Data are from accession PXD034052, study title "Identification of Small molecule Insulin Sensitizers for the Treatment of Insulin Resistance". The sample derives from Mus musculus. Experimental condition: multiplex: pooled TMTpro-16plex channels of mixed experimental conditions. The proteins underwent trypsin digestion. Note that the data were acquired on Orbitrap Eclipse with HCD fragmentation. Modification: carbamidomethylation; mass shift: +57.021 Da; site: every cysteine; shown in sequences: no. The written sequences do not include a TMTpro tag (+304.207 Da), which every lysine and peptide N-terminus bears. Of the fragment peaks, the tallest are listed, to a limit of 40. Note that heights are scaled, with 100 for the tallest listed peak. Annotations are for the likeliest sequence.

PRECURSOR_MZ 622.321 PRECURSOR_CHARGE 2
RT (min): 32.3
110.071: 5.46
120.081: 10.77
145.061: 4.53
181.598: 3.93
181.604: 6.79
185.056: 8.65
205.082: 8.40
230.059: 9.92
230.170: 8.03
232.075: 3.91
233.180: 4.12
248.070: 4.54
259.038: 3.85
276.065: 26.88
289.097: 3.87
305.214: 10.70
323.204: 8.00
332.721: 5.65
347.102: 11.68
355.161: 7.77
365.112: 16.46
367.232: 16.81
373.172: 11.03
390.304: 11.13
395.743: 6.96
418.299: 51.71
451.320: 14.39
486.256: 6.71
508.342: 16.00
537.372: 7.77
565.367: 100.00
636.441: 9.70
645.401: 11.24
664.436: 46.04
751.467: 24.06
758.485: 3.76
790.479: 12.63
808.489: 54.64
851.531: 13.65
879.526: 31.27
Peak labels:
mz,ion
565.367,b2
808.489,b5
418.299,b1
664.436,b3
879.526,b6
276.065,CD internal
751.467,b4
365.112,y3
851.531,a6
790.479,b5-18
347.102,y3-18
390.304,a1
120.081,imm. F
305.214,tag ion
636.441,a3
205.082,y2
537.372,a2
248.070,CD-28 internal
145.061,SG internal
232.075,AC internal
289.097,GAC internal
ID: LFVSGACDA
ID confidence: firm, 99%
Modified residues: only the fixed ones; Molecular formula: C48[13C]7H87N11[15N]2O17S; Calculated mass: 1242.6239 Da; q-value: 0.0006; From protein: Guanine nucleotide-binding protein G(I)/G(S)/G(T) subunit beta-1 (Gnb1, P62874); Position in protein: 198-206; Protein's organism: Mus musculus; Precursor neutral mass: 1242.627 Da; Residues the ladder does not order: D8-A9